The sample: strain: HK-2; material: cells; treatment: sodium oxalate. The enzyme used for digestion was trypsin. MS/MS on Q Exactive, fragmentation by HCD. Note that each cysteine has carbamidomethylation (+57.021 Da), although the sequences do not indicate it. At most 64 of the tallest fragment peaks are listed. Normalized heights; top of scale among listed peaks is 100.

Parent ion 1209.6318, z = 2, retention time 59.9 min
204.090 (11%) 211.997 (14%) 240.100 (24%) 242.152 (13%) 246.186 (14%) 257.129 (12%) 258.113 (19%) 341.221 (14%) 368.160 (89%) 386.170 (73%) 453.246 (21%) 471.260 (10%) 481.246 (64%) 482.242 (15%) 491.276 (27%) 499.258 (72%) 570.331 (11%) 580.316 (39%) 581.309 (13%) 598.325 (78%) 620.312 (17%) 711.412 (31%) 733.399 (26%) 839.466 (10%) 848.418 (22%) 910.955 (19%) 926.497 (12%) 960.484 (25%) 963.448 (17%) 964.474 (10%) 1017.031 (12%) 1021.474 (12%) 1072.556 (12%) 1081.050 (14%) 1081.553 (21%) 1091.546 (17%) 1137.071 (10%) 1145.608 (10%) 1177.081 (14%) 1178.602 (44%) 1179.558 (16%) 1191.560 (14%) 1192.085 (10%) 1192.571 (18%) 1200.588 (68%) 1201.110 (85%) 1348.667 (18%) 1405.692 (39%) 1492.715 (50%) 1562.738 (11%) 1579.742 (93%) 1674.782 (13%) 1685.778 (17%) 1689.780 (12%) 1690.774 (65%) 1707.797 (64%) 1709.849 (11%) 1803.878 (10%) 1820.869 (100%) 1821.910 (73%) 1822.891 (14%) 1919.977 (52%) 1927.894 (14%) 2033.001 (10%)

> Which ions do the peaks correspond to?
b2-H2O (240.100) | int(QI) (242.152) | y2 (246.186) | b2 (258.113) | int(QIV) (341.221) | b3-H2O (368.160) | b3 (386.170) | a4 (471.260) | b4-H2O (481.246) | b4 (499.258) | b5-H2O (580.316) | b5 (598.325) | y5 (620.312) | b6 (711.412) | y6 (733.399) | b7 (839.466) | y7 (848.418) | y17++ (910.955) | b8 (926.497) | y18++ (960.484) | y8 (963.448) | b18++ (964.474) | y19++ (1017.031) | y20-NH3++ (1072.556) | y20++ (1081.050) | y20++ 13C (1081.553) | y9 (1091.546) | precursor-H2O++ (1200.588) | precursor-NH3++ (1201.110) | y12 (1348.667) | y13 (1405.692) | y14 (1492.715) | y15-NH3 (1562.738) | y15 (1579.742) | y16-H2O (1689.780) | y16-NH3 (1690.774) | y16 (1707.797) | y17-NH3 (1803.878) | y18 (1919.977)

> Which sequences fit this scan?
EQQIVIQSSGGLSKDDIENMVK (0.99)

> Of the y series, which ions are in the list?
y2, y5, y6, y7, y8, y9, y12, y13, y14, y15, y16, y17, y18, y19 and y20.